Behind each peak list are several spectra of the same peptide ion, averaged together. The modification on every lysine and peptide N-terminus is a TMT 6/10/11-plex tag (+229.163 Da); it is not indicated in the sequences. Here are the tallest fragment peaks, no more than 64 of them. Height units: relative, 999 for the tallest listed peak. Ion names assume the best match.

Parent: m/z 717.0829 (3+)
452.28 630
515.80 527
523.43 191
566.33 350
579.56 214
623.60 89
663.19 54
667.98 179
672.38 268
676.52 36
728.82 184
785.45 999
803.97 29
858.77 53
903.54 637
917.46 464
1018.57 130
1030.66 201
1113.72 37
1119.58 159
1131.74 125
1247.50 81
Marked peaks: 523.43 is y2; 903.54 is y6; 452.28 is y6²⁺; 1018.57 is y7; 1119.58 is y8; 917.46 is b7; 1030.66 is b8; 515.80 is b8²⁺; 1131.74 is b9; 566.33 is b9²⁺; 623.60 is b10²⁺; 672.38 is b11²⁺; 728.82 is b12²⁺; 785.45 is b13²⁺; 676.52 is y4-NH3; 1113.72 is b9-H2O; 663.19 is b11-H2O²⁺
Leading candidate: AFGAELVLTDPLLGM(ox)K
Confidence: probable
Mods: oxidation on M15 | Chemical formula: C93[13C]8H167N19[15N]2O27S | Matched intensity: 90%

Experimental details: Organism(s): Zea mays. Spectra were acquired by CID fragmentation. Expect fragment mass errors of up to 0.5 m/z.